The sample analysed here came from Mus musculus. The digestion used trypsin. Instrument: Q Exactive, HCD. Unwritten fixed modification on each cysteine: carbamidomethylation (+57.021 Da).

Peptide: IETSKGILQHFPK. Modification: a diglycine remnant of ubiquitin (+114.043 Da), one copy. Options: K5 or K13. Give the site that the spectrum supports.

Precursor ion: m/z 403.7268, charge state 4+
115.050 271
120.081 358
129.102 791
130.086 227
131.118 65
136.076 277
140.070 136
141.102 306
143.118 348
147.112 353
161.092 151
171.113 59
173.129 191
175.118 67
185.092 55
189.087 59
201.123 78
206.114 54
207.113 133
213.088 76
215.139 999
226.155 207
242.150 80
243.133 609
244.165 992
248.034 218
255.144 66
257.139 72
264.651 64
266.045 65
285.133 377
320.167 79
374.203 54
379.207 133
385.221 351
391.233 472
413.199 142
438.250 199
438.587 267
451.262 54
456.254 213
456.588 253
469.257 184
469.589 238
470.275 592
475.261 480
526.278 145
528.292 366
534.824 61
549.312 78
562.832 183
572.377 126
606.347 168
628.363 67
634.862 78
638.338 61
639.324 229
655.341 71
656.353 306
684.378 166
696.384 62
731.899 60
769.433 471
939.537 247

IETSK(gg)GILQHFPK, with K5 as the site. The ion evidence from y2+ at 244.165, y3+ at 391.233 and y8++ at 470.275 matches a modified K5 and not a modification on K13.

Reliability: confident
Fragment annotation: 147.112 y1+, 244.165 y2+, 391.233 y3+, 528.292 y4+, 264.651 y4++, 656.353 y5+, 769.433 y6+, 385.221 y6++, 939.537 y8+, 470.275 y8++, 634.862 y10++, 243.133 b2+, 129.102 y1-H2O+, 130.086 y1-NH3+, 226.155 y2-H2O+, 374.203 y3-NH3+, 639.324 y5-NH3+, 320.167 y5-NH3++, 413.199 b4-H2O+, 655.341 b5-H2O+, 215.139 a2+, 143.118 internal-GI-CO, 161.092 internal-TS-CO, 171.113 internal-GI, 189.087 internal-TS, 242.150 internal-LQ, 257.139 internal-HF-CO, 285.133 internal-HF, 379.207 internal-LQH, 526.278 internal-LQHF, 120.081 imm(F)